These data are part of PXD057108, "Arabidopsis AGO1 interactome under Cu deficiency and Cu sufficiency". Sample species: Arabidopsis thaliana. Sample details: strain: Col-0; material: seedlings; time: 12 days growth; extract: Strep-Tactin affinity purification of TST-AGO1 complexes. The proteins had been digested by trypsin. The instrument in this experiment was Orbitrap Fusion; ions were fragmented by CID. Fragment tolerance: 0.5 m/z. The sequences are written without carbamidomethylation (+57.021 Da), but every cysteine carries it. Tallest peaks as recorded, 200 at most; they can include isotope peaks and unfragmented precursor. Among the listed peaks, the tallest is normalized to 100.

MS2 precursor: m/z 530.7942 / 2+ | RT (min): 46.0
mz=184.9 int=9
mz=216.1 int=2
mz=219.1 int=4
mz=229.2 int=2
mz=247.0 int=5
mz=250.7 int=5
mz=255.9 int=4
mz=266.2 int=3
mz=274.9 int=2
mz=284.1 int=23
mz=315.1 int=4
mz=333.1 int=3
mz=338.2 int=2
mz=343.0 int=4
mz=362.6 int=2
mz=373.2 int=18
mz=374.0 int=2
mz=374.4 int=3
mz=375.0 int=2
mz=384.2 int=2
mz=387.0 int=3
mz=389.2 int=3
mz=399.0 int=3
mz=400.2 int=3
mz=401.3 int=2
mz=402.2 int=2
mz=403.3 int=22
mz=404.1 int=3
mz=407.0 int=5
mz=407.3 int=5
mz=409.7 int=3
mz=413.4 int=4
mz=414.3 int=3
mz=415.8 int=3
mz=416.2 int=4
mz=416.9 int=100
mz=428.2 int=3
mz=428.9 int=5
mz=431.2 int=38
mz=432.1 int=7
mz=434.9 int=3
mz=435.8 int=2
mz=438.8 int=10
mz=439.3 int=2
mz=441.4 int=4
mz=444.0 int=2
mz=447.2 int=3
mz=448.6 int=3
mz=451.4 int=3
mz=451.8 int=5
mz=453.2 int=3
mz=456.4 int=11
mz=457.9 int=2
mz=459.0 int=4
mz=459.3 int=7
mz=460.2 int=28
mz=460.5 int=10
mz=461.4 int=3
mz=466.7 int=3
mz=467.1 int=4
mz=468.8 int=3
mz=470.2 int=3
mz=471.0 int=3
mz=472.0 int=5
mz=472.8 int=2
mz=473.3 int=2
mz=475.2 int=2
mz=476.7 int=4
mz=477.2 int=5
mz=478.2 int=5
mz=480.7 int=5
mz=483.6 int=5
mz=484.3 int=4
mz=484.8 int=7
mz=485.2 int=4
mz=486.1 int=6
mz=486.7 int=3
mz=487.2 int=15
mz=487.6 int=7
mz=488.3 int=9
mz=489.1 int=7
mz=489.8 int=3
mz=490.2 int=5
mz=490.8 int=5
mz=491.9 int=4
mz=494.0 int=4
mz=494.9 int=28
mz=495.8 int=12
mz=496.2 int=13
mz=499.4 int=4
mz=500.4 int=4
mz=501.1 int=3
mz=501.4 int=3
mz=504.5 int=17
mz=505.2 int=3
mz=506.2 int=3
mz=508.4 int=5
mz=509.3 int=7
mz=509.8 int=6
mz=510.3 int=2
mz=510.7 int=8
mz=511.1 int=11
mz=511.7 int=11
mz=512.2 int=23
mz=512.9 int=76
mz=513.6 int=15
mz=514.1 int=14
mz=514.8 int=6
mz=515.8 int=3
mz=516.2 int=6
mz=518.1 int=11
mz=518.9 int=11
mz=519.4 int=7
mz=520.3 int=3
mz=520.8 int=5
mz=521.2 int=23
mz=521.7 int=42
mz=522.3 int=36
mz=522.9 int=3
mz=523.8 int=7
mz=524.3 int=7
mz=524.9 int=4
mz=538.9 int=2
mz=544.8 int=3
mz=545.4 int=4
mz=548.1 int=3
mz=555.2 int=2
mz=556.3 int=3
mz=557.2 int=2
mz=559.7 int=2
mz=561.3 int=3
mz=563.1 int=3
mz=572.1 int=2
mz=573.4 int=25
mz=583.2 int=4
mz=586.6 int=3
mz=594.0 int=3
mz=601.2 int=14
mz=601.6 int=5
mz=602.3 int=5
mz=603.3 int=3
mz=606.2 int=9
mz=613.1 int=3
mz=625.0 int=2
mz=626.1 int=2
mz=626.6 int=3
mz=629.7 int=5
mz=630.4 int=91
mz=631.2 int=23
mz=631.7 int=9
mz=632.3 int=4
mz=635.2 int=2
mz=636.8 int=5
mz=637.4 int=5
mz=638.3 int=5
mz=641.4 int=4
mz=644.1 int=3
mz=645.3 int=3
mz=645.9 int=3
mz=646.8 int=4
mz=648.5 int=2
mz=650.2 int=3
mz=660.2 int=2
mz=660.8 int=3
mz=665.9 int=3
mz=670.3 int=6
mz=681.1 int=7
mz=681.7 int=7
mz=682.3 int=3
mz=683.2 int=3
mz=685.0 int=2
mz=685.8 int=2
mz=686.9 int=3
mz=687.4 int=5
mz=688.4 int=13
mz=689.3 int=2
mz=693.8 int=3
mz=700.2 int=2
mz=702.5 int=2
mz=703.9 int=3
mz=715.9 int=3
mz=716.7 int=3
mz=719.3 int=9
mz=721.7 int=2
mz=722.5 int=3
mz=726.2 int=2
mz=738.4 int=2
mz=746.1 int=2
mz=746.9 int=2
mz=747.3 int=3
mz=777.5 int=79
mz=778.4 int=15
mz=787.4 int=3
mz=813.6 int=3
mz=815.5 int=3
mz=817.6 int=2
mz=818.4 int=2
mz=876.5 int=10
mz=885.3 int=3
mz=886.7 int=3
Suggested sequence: SPVFGLSPTR
Confidence: very high, 99%
Chemical formula: C48H77N13O14; Precursor error: +2.4 ppm; Bond coverage: 7 of 9; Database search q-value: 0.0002; Residues the ladder does not order: P8-R10
Ions assigned: 184.9: b2 | 284.1: b3 | 373.2: y3 | 374.0: y3 isotope | 403.3: a4 | 431.2: b4 | 432.1: b4 isotope | 438.8: y8^2 | 460.2: y4 | 487.2: y9^2 | 521.7: precursor-H2O^2 | 573.4: y5 | 601.2: b6 | 630.4: y6 | 631.2: y6 isotope | 688.4: b7 | 689.3: b7 isotope | 777.5: y7 | 778.4: y7 isotope | 876.5: y8